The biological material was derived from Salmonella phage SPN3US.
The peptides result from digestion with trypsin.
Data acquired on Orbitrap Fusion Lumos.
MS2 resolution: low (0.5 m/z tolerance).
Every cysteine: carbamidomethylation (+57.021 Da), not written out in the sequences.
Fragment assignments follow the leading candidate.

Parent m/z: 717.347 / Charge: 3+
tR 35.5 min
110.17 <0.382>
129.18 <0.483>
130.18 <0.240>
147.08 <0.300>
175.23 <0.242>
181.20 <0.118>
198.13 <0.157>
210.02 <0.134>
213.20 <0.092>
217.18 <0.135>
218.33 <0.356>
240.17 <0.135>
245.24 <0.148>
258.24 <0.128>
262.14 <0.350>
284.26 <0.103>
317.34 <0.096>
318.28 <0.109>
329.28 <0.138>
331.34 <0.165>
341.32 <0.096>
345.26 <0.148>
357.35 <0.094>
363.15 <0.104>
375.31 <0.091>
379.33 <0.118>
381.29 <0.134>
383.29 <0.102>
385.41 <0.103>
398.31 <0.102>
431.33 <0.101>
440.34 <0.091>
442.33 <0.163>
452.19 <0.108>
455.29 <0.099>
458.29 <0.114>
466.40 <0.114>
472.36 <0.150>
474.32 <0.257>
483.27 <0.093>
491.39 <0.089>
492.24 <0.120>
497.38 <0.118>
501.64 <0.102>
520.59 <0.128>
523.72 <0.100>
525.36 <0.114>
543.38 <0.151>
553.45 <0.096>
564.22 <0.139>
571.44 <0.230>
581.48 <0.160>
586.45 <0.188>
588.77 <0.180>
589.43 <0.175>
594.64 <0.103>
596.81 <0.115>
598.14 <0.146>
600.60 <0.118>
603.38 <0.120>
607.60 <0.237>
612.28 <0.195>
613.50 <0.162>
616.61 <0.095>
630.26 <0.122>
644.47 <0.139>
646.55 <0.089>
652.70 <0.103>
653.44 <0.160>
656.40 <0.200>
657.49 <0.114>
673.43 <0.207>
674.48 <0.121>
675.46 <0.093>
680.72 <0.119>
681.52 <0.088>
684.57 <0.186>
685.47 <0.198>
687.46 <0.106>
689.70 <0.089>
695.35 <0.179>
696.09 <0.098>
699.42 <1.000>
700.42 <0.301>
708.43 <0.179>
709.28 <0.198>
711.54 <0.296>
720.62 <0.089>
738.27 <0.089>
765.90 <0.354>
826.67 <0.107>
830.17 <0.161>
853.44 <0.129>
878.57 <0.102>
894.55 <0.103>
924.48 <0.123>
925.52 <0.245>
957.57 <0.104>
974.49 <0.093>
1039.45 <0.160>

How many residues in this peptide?
Length: 19 residues.

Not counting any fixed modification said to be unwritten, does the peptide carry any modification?
Yes (oxidation on M1).

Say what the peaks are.
147.08 = y1, 218.33 = y2, 331.34 = y3, 925.52 = y8, 1039.45 = y9, 588.77 = y10++, 765.90 = y14++, 830.17 = y15++, 894.55 = y16++, 262.14 = b2, 363.15 = b3, 492.24 = b4, 974.49 = b9, 720.62 = b13++, 129.18 = y1-H2O, 699.42 = b6-H2O, 110.17 = immonium H, 700.42 = b6-H2O isotope

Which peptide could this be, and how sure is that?
M[+15.9949]NTEKPSVAHNVDHNEIAK [99%]

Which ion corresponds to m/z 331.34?
m/z: 331.34 | Ion: y3 | Description: the last 3 residues (IAK), charge 1+

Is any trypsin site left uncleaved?
Missed cleavages: none.